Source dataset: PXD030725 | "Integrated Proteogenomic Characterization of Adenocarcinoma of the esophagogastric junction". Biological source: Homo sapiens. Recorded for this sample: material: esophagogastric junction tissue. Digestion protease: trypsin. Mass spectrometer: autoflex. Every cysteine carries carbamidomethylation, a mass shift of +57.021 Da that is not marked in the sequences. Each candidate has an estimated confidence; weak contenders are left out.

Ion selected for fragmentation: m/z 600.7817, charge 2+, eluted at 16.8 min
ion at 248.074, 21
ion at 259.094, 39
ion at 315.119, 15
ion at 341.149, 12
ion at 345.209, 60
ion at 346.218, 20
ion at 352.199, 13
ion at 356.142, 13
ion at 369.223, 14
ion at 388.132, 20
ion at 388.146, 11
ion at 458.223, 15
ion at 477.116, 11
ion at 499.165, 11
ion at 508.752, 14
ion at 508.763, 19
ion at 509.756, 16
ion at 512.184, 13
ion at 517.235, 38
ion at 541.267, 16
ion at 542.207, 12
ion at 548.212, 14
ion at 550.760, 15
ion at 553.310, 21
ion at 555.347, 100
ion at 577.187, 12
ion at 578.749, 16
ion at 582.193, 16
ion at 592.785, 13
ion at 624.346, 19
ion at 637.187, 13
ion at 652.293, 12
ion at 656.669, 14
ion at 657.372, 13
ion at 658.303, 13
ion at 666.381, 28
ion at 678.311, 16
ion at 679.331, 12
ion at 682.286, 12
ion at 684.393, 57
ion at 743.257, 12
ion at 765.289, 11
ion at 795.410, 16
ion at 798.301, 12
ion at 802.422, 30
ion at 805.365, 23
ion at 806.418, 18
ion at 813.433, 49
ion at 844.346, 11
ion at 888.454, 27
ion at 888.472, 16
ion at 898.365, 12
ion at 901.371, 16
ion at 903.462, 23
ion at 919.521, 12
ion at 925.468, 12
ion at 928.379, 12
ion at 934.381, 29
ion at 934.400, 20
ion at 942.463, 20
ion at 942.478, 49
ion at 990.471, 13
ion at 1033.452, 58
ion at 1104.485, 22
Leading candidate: EEEEEPLPTK - 99%
Elemental formula: C51H81N11O22
Mass error: -5.8 ppm
Intensity explained: 34%
Cleavages seen: 5 of 9
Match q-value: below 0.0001
Order taken from the database: P6-L7, P8-K10
Peaks accounted for: {"259.09": "b2", "345.21": "y3", "356.14": "int. EEP", "388.13": "b3", "499.17": "b4-H2O", "555.35": "y5", "666.38": "y6-H2O", "684.39": "y6", "795.41": "y7-H2O", "813.43": "y7", "925.47": "y8-NH3", "942.48": "y8"}